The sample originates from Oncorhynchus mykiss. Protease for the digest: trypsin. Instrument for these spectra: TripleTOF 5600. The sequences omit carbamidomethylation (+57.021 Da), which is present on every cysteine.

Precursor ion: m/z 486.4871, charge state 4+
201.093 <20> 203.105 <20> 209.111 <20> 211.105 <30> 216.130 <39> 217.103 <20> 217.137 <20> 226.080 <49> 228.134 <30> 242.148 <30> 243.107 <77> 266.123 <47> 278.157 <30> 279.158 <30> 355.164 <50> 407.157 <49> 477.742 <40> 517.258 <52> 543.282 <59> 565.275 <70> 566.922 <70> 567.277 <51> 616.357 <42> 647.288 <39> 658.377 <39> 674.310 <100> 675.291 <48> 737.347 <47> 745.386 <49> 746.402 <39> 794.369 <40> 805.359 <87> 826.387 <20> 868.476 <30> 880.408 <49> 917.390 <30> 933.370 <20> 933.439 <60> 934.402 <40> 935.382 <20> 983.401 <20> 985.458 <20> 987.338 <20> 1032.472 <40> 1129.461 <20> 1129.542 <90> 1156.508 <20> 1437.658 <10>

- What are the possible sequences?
  * LNQNESKPVQMMHQMK (prob. 0.99)

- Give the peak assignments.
  b2-17 (211.105), b2 (228.134), y2 (278.157), y9^2+ (565.275), y5 (674.310), y12^2+ (737.347), y13^2+ (794.369), y6 (805.359), y8 (1032.472), y9 (1129.542)